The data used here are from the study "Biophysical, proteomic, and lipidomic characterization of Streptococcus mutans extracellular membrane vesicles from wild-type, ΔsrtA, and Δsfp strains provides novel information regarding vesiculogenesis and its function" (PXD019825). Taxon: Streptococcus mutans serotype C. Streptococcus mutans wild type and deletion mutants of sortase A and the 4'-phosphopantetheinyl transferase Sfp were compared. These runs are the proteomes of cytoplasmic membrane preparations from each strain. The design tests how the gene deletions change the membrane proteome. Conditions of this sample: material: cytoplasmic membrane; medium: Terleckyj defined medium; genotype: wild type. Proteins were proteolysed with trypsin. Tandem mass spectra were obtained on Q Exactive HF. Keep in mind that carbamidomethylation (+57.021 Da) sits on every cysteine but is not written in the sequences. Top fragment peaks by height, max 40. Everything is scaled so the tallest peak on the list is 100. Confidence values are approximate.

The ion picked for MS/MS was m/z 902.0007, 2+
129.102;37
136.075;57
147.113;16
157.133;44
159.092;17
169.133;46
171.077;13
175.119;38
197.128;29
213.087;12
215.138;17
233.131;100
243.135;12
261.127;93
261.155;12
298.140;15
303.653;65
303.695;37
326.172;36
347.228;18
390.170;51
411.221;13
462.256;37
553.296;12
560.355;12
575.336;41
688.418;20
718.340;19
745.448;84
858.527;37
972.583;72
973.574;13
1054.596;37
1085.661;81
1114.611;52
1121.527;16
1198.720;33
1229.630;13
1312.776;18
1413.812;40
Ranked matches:
* M[+15.9949]LETNLLNLGILDTVK | 99%
Modified residues: oxidation on M1
Calculated monoisotopic mass: 1801.9859 Da
Precursor mass error: +0.5 ppm
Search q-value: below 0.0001
From protein: Alpha-1,4 glucan phosphorylase (IGS65_001035, A0AAX1K3M9)
Location: 75-90
Protein's organism: Streptococcus mutans
Neutral mass: 1801.987 Da
Order not shown by the fragments: M1-L2, T14-V15
Marked peaks:
y1: 147.113
y3: 347.228
y4: 462.256
y5: 575.336
y6: 688.418
y7: 745.448
y8: 858.527
y9: 972.583
y10: 1085.661
y11: 1198.720
y12: 1312.776
y13: 1413.812
b2: 261.127
b3: 390.170
b6: 718.340
y1-H2O: 129.102
b2-CH4SO: 197.128
b3-CH4SO: 326.172
a2: 233.131
internal LE-CO: 215.138
internal LE: 243.135